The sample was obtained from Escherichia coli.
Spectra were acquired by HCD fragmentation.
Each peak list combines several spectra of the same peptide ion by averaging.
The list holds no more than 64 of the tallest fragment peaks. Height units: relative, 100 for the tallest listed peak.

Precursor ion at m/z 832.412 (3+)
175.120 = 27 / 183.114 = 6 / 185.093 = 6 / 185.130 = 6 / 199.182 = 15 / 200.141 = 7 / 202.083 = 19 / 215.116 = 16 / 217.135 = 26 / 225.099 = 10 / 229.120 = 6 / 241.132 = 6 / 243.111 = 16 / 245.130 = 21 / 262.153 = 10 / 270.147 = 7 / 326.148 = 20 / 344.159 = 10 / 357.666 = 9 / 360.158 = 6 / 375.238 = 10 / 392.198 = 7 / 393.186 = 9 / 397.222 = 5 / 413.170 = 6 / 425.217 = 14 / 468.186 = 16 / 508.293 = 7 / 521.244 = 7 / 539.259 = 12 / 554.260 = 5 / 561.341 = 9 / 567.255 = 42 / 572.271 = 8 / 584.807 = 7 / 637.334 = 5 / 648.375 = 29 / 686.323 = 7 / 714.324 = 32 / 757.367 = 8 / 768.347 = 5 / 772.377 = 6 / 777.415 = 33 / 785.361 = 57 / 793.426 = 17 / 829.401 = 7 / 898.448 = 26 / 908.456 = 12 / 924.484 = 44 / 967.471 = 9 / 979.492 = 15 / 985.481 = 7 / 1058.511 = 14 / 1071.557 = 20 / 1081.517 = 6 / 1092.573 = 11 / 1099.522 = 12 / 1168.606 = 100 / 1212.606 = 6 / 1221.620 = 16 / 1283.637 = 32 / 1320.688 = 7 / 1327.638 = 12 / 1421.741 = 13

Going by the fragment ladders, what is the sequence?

For the precursor at m/z 832.412 in charge state 3+, the neutral mass is 2494.214 Da.

y ions, from the C-terminus, starting at water plus a proton (19.018):
y1 175.120: +156.102 = R
y2 262.153: +87.033 = S
y3 375.238: +113.085 = L/I
y5 561.341: +186.103 = perhaps S + V (order unknown)
y6 648.375: +87.034 = S
y7 777.415: +129.040 = E
y8 924.484: +147.069 = F
y9 1071.557: +147.073 = F
y10 1168.606: +97.049 = P
y11 1283.637: +115.031 = D
From the last y ion to the intact peptide (MH+): 1211.58 = an unassigned stretch

b ladder, starting at 1.007 for a proton, read from the N-terminus:
b2 225.099: +224.092 = perhaps H + S (order unknown)
b4 468.186: +243.087 = perhaps D + Q, or E + N, or G + W (order unknown)
b5 567.255: +99.069 = V
b6 714.324: +147.069 = F
b7 785.361: +71.037 = A
b8 898.448: +113.087 = L/I
b9 985.481: +87.033 = S
b10 1099.522: +114.041 = N
b11 1212.606: +113.084 = L/I
b12 1327.638: +115.032 = D

From these steps alone: [224.092 Da][243.087 Da]VFALSNLDPFFES[186.103 Da]LSR. Each L may be isoleucine.

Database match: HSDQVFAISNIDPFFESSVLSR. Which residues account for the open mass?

The gap of 224.092 is HS, calculated 224.091.
The gap of 243.087 is DQ, calculated 243.086.
The gap of 186.103 is SV, calculated 186.100.
Peptide mass: 2494.213 Da (calculated).

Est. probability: 99%
Matched peaks: 175.120 [y(1)+]; 185.130 [internal-AI]; 202.083 [internal-SN]; 217.135 [internal-PF-CO]; 225.099 [b(2)+]; 229.120 [internal-ID]; 245.130 [internal-PF]; 262.153 [y(2)+]; 357.666 [b(6)++]; 360.158 [internal-DPF]; 375.238 [y(3)+]; 392.198 [internal-PFF]; 393.186 [b(7)++]; 468.186 [b(4)+]; 521.244 [internal-PFFE]; 539.259 [a(5)+]; 561.341 [y(5)+]; 567.255 [b(5)+]; 584.807 [y(10)++]; 648.375 [y(6)+]; 686.323 [a(6)+]; 714.324 [b(6)+]; 757.367 [a(7)+]; 777.415 [y(7)+]; 785.361 [b(7)+]; 898.448 [b(8)+]; 924.484 [y(8)+]; 967.471 [b(9)-H2O+]; 985.481 [b(9)+]; 1071.557 [y(9)+]; 1081.517 [b(10)-H2O+]; 1099.522 [b(10)+]; 1168.606 [y(10)+]; 1212.606 [b(11)+]; 1283.637 [y(11)+]; 1327.638 [b(12)+]